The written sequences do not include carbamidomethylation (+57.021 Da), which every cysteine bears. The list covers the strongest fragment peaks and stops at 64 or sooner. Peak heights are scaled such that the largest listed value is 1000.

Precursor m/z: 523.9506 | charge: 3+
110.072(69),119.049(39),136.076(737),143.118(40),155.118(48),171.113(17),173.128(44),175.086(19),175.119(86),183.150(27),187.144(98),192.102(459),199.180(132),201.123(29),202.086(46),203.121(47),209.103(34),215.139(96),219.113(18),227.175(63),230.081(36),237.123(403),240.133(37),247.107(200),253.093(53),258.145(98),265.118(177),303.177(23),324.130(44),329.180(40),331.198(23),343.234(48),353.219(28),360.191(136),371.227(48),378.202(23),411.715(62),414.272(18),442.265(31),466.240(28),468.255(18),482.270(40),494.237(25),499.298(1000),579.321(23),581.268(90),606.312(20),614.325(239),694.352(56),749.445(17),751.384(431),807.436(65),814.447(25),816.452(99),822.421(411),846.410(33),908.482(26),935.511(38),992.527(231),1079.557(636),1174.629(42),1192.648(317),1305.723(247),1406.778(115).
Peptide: YTLLSGIAHDPVQR, 99%
Modified residues: none | Molecular formula: C70H112N20O21 | Precursor mass error: -0.7 ppm | Bonds covered: 12 of 13 | Protein match: Alpha-aminoadipate reductase (SMACR_01210, A0A8S8ZNX2) | Order not shown by the fragments: P11-V12
Peak identities: {"y4": 499.298, "imm Y": 136.076, "y10": 1079.557, "y6": 751.384, "y7": 822.421, "a2": 237.123, "y11": 1192.648, "y12": 1305.723, "y5": 614.325, "y9": 992.527, "b2-18": 247.107, "b2": 265.118, "b3-18": 360.191, "int LL-28": 199.180, "y13": 1406.778, "int TL-28": 187.144, "int LSG": 258.145, "int TL": 215.139, "y1": 175.119, "imm H": 110.072, "int LL": 227.175, "y7^2": 411.715, "int HD": 253.093, "int LLSG": 371.227, "int LS-28": 173.128, "int AHD": 324.130, "y11-18": 1174.629, "int GI-28": 143.118, "y4-17": 482.270, "int SGIA": 329.180, "y8": 935.511, "int LSG-18": 240.133, "int AH": 209.103, "int LS": 201.123, "y2": 303.177, "b3": 378.202, "y8^2": 468.255, "int GI": 171.113}

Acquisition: Species of origin: Sordaria macrospora. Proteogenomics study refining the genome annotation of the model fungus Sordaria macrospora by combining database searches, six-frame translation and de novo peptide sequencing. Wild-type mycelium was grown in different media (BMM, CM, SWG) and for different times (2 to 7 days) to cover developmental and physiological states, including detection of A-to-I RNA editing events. Conditions of this sample: strain: R19027 (wild type); genotype: wild type; genome: PRJNA391581; material: mycelium; time: 7 days; medium: BMM liquid medium; method: trypsin digestion, pH 8. The peptides come from proteins digested with trypsin.